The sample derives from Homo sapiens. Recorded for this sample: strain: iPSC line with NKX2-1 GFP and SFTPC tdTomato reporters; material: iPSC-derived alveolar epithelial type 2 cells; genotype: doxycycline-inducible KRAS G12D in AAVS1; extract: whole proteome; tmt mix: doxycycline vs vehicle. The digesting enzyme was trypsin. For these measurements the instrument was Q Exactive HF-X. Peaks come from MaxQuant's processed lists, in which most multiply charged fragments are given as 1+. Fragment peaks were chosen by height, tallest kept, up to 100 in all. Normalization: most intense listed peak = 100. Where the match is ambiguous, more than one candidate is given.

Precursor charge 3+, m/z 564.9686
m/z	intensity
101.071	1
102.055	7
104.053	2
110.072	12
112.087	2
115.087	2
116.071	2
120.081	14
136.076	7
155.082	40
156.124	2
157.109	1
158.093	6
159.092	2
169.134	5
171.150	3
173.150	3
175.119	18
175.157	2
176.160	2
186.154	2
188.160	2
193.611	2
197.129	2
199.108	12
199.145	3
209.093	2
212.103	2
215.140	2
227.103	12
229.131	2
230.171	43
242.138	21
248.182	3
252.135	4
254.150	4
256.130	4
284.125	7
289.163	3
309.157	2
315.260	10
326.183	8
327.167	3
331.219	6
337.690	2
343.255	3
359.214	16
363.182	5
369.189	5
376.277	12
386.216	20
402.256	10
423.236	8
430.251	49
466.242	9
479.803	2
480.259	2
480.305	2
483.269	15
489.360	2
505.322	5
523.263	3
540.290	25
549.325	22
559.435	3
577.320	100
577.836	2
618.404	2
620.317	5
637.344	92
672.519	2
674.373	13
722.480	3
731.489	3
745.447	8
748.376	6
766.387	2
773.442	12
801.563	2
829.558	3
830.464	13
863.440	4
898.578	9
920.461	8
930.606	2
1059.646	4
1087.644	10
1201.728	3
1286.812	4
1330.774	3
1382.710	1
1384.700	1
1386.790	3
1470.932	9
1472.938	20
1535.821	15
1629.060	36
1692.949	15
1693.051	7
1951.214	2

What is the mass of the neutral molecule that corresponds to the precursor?
Mass (neutral) 1691.884 Da, computed as (m/z − 1.00728) × 3.

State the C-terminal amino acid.
It is arginine (R).

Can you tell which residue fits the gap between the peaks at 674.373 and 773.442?
Delta = 99.069; match: valine (V) (residue mass 99.068).

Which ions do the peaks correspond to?
- 175.119: y1
- 289.163: y3
- 386.216: y4
- 193.611: y4^2
- 483.269: y5
- 242.138: y5^2
- 540.290: y6
- 637.344: y7
- 766.387: y8
- 863.440: y9
- 920.461: y10
- 359.214: b1
- 430.251: b2
- 577.320: b3
- 674.373: b4
- 773.442: b5
- 830.464: b6
- 157.109: y1-H2O
- 158.093: y1-NH3
- 369.189: y4-NH3
- 466.242: y5-NH3
- 523.263: y6-NH3
- 620.317: y7-NH3
- 748.376: y8-H2O
- 331.219: a1
- 402.256: a2
- 549.325: a3
- 745.447: a5
- 155.082: int(GP)
- 169.134: int(PV-CO)
- 197.129: int(PV)
- 199.108: int(PE-CO)
- 209.093: int(PE-H2O)
- 212.103: int(PGG)
- 227.103: int(PE)
- 252.135: int(PGP)
- 254.150: int(PVG)
- 284.125: int(GPE)
- 309.157: int(GPPG)
- 102.055: E immonium
- 112.087: R-NH3 immonium
- 120.081: F immonium
- 230.171: whole tag

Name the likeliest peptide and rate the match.
[+229.1629]-EAFPVGPEPGPPGGR
Estimated probability: 99%

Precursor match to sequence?
Using the theoretical m/z of 564.9684, one obtains an error of +0.3 ppm.

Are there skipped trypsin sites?
The peptide contains none.